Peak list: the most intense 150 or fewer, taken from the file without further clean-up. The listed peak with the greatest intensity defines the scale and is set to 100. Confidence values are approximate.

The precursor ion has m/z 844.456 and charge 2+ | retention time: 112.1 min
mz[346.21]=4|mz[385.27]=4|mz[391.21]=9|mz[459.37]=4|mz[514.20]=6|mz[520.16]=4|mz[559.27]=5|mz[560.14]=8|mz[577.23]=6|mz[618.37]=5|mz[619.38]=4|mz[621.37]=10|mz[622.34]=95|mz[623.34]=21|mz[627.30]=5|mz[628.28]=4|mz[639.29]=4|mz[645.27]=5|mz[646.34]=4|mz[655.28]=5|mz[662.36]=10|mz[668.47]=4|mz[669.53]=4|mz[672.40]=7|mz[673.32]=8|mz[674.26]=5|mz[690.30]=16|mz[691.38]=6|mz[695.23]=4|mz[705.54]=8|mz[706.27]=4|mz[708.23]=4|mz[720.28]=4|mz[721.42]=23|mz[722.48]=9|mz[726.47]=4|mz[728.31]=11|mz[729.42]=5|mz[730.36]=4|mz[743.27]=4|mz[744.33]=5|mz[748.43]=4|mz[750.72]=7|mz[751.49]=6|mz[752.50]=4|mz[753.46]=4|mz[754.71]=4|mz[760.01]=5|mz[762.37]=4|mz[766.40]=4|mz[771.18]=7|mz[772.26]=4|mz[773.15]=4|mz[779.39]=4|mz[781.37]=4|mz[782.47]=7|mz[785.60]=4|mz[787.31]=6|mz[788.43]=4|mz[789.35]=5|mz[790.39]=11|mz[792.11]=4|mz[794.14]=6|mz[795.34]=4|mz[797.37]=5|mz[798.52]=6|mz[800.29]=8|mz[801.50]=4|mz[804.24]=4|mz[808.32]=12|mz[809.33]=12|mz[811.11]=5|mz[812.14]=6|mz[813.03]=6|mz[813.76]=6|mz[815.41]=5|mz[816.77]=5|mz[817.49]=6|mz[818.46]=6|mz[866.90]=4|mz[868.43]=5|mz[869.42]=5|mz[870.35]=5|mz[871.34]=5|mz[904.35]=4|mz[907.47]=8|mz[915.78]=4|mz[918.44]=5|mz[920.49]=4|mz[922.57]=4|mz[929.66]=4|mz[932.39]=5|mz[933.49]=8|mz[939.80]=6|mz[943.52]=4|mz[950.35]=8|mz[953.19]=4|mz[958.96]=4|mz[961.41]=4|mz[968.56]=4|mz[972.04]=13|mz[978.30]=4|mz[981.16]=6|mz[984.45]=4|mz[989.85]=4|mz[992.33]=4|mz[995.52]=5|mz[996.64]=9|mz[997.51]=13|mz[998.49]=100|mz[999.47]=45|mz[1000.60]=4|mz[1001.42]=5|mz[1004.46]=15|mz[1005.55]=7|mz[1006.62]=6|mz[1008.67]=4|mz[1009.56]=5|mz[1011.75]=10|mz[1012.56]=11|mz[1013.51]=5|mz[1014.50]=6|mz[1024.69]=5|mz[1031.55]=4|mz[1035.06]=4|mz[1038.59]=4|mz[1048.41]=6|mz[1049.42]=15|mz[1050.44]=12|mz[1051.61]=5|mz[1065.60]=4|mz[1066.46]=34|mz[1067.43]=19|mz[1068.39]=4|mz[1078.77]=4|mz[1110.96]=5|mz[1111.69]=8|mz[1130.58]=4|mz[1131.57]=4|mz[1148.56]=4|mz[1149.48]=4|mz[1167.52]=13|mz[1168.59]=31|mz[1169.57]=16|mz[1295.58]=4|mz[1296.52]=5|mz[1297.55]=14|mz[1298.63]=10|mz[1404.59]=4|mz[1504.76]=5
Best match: NYLEGIYNVPVAAVR[Label:13C(6)15N(4)]
P(correct): 0.99
Mods: a heavy SILAC label on R15
Share of listed intensity explained: 45%
Bonds covered: 7 of 14
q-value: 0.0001
Species: Homo sapiens
Peak labels:
391.21: b_3
520.16: b_4
559.27: b_5-H2O
560.14: b_5-NH3
577.23: b_5
622.34: y_6
623.34: y_6 13C
662.36: a_6
673.32: b_6-NH3
690.30: b_6
691.38: b_6 13C
721.42: y_7
722.48: y_7 13C
950.35: b_8-NH3
998.49: y_9
999.47: y_9 13C
1048.41: b_9-H2O
1049.42: b_9-NH3
1050.44: b_9-NH3 13C
1066.46: b_9
1067.43: b_9 13C
1111.69: y_10
1168.59: y_11
1169.57: y_11 13C
1297.55: y_12
1298.63: y_12 13C
1404.59: b_13

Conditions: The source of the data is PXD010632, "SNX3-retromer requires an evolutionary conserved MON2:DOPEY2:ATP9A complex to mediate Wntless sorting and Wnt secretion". The sample was sourced from Homo sapiens. Sample conditions: strain: RPE-1; material: cell lysate; extract: GFP nanotrap immunoprecipitation; silac channels: GFP (light), GFP-SNX3 (medium), GFP-SNX12 (heavy). Protease: trypsin. Measured on LTQ Orbitrap Velos (CID). Expect fragment mass errors of up to 0.5 m/z.